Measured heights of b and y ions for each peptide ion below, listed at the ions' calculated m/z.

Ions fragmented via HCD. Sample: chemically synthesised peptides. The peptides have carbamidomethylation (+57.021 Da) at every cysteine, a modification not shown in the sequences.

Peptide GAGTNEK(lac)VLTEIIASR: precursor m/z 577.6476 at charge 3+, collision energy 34
1201.715: 1% <y10>,
1172.579: 4% <b11>,
1043.537: 1% <b10>,
1001.599: 8% <y9>,
942.489: 9% <b9>,
902.531: 20% <y8>,
829.405: 21% <b8>,
789.446: 77% <y7>,
730.337: 17% <b7>,
688.399: 57% <y6>,
559.356: 73% <y5>,
530.221: 6% <b6>,
446.272: 100% <y4>,
415.206: 1% <b8 2+>,
401.178: 2% <b5>,
365.672: 2% <b7 2+>,
333.188: 59% <y3>,
287.135: 4% <b4>,
280.182: 1% <y5 2+>,
262.151: 13% <y2>,
223.640: 5% <y4 2+>,
186.087: 4% <b3>,
175.119: 30% <y1>,
129.066: 10% <b2>

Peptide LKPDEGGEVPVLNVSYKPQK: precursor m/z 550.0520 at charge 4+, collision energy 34
1272.731: 3% <y11>,
1175.678: 3% <y10>,
1076.610: 48% <y9>,
963.526: 49% <y8>,
925.463: 17% <b9>,
849.483: 28% <y7>,
826.394: 95% <b8>,
750.414: 66% <y6>,
697.352: 7% <b7>,
663.382: 17% <y5>,
640.330: 3% <b6>,
636.869: 100% <y11 2+>,
588.343: 14% <y10 2+>,
538.809: 35% <y9 2+>,
500.319: 14% <y4>,
482.267: 11% <y8 2+>,
454.266: 2% <b4>,
425.245: 56% <y7 2+>,
424.915: 55% <y11 3+>,
413.701: 4% <b8 2+>,
375.711: 4% <y6 2+>,
372.224: 74% <y3>,
275.171: 5% <y2>,
242.186: 15% <b2>,
147.113: 15% <y1>

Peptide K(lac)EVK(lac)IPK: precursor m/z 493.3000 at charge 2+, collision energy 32
839.487: 1% <b6>,
785.477: 5% <y6>,
656.434: 16% <y5>,
629.350: 4% <b4>,
557.366: 100% <y4>,
429.234: 13% <b3>,
357.250: 7% <y3>,
330.166: 7% <b2>,
279.186: 2% <y4 2+>,
244.166: 12% <y2>,
147.113: 31% <y1>

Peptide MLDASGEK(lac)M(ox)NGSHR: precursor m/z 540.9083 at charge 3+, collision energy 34
1261.559: 7% <y11>,
1190.522: 24% <y10>,
1103.490: 35% <y9>,
917.426: 55% <y7>,
745.339: 29% <y13 2+>,
717.310: 78% <y6>,
688.797: 97% <y12 2+>,
631.283: 39% <y11 2+>,
595.765: 86% <y10 2+>,
570.274: 97% <y5>,
552.249: 66% <y9 2+>,
523.738: 10% <y8 2+>,
459.217: 28% <y7 2+>,
456.231: 71% <y4>,
399.210: 28% <y3>,
360.159: 44% <b3>,
312.178: 58% <y2>,
245.132: 48% <b2>,
175.119: 100% <y1>